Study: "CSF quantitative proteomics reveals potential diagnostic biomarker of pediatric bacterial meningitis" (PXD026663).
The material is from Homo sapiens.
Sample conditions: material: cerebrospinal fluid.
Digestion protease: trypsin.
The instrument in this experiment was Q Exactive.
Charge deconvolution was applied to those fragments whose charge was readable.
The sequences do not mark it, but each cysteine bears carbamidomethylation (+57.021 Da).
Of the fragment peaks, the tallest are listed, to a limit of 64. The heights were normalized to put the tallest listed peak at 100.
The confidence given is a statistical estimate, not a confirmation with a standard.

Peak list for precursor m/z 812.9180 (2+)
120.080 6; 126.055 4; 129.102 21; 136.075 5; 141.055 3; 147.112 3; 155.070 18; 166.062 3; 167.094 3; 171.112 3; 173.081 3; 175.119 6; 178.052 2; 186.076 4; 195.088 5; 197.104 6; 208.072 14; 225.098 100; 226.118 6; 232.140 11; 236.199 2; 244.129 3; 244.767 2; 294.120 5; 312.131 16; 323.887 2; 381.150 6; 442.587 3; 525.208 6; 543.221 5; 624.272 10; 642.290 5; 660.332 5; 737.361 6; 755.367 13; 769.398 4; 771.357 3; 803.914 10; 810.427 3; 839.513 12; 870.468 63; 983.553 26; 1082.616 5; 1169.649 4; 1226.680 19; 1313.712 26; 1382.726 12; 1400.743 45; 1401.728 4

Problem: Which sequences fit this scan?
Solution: SHSSGSVLPLGELEGR (confidence 99%)

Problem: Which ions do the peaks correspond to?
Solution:
  175.119 y1 +R
  232.140 y2 +G
  660.332 y6
  870.468 y8 +PL
  983.553 y9 +L
  1082.616 y10 +V
  1169.649 y11 +S
  1226.680 y12 +G
  1313.712 y13 +S
  1400.743 y14 +S
  769.398 y15^2+ +H
  225.098 b2 +SH
  312.131 b3 +S
  543.221 b6 +SGS
  642.290 b7 +V
  755.367 b8 +L
  1382.726 y14-H2O
  294.120 b3-H2O
  381.150 b4-H2O
  525.208 b6-H2O
  624.272 b7-H2O
  737.361 b8-H2O
  197.104 a2
  803.914 parent-H2O^2+
  171.112 int. LG
  226.118 int. GSV-H2O
  244.129 int. GSV

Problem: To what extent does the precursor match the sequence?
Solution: Expected m/z 812.9181; deviation -0.1 ppm.

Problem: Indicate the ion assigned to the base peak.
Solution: Ion b2 is the peak at m/z 225.098: the first 2 residues (SH), charge 1+.